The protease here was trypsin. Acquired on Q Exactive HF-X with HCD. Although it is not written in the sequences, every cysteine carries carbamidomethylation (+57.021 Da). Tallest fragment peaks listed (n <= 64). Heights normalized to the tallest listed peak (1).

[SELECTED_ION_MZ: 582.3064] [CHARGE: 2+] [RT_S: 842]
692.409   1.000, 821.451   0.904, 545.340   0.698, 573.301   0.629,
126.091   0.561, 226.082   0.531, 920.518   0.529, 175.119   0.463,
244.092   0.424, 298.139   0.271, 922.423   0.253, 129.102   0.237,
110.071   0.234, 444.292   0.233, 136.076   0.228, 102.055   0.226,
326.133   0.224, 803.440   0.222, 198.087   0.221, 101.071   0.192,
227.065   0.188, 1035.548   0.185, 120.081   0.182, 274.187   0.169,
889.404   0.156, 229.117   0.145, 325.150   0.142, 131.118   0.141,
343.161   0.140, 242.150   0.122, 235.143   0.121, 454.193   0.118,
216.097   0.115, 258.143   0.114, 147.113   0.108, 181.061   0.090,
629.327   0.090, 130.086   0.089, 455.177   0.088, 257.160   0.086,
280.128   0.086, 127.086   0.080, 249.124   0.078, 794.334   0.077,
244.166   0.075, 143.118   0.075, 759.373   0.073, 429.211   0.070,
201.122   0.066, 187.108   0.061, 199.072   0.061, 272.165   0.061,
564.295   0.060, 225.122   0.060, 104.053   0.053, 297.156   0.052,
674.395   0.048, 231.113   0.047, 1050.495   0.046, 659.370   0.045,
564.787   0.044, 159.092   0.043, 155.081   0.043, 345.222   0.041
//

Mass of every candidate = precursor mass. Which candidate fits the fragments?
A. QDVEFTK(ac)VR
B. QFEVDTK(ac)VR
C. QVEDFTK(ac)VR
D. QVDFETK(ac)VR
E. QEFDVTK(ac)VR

A (QDVEFTK(ac)VR).

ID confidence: 99%
Peak identities: a1 (101.071), imm(E) (102.055), imm(F) (120.081), imm(K(ac)-NH3) (126.091), imm(K(ac)) (143.118), y1 (175.119), internal-VE-CO (201.122), a2 (216.097), b2-H2O (226.082), b2-NH3 (227.065), internal-VE (229.117), internal-FT-H2O (231.113), b2 (244.092), internal-FT (249.124), y2-NH3 (257.160), y2 (274.187), b3-H2O (325.150), b3-NH3 (326.133), b3 (343.161), y3 (444.292), b4-H2O (454.193), b4-NH3 (455.177), y4 (545.340), precursor-H2O²⁺ (573.301), y5-H2O (674.395), y5 (692.409), y6-H2O (803.440), y6 (821.451), y7 (920.518), y8 (1035.548)